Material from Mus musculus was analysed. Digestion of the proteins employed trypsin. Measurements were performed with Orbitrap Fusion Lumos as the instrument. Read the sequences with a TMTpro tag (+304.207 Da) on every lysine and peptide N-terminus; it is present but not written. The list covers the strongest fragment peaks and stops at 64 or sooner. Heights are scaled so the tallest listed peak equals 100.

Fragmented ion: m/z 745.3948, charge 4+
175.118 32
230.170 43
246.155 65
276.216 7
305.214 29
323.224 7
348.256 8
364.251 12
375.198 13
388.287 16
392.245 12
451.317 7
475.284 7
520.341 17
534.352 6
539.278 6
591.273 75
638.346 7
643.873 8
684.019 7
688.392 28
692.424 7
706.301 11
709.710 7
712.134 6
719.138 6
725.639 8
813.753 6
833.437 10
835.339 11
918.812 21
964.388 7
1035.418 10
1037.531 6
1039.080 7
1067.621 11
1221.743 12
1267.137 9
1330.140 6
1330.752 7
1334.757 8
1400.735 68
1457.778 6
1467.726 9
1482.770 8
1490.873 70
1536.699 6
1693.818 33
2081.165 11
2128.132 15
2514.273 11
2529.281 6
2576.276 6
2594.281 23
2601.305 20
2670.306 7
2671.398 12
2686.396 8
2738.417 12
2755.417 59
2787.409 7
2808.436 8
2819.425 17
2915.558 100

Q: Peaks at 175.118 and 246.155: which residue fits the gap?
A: They sit 71.037 apart, and that matches alanine (A) (residue mass 71.037).

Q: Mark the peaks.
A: 175.118: y1 +R, 246.155: y2 +A, 375.198: y3 +E, 591.273: y5 +SE, 706.301: y6 +D, 835.339: y7 +E, 964.388: y8 +E, 1035.418: y9 +A, 1467.726: y10 +K, 1693.818: y12 +PE, 392.245: b1 +S, 539.278: b2 +M(ox), 638.346: b3 +V, 475.284: b2-CH4SO, 688.392: b4-CH4SO, 1221.743: b6-CH4SO, 2787.409: b17-NH3, 364.251: a1, 305.214: tag ion

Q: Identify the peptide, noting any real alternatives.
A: SM(ox)VNTKPEKAEEDSEEAR (99%)

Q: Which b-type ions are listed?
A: b1, b2 and b3.

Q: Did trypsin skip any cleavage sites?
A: 1, namely after K9.

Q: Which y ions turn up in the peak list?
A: y1, y2, y3, y5, y6, y7, y8, y9, y10 and y12.

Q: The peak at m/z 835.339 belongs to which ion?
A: For m/z 835.339, the assignment is y7: the last 7 residues (EDSEEAR), charge 1+.